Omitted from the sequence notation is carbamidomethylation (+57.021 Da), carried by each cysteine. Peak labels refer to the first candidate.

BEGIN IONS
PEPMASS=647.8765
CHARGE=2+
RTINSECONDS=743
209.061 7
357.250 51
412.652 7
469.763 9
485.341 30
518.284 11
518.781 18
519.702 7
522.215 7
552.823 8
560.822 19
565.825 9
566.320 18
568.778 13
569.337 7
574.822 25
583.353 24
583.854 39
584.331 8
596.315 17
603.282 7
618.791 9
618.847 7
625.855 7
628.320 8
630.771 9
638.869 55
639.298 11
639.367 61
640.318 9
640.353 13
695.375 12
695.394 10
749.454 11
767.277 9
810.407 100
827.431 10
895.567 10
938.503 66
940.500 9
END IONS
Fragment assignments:
y3 +PIK	357.250
y4 +K	485.341
y8	895.567
y10^2 +NR	583.353
b5	596.315
b6 +V	695.375
b7 +D	810.407
b8 +K	938.503
b8^2	469.763
b9^2 +P	518.284
b10^2 +I	574.822
b10-H2O^2	565.825
b10-NH3^2	566.320
parent-H2O^2	638.869
parent-NH3^2	639.367
Ranked matches:
1. ENRPVVDKPIK, very strong
PTMs: none
Formula: C57H99N17O17
Calculated monoisotopic mass: 1293.7405 Da
Precursor mass error: -1.6 ppm
Intensity explained: 65%
Cleavages seen: 8 of 10
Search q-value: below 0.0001
Measured neutral mass: 1293.738 Da
Order taken from the database: N2-R3, P4-V5

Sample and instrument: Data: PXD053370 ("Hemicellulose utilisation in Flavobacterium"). Sample organism: Flavobacterium sp. F52. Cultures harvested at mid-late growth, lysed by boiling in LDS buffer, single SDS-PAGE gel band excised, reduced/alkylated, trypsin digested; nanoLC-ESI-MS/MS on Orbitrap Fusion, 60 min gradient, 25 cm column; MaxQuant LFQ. Digestion was done with trypsin. For these measurements the instrument was Orbitrap Fusion.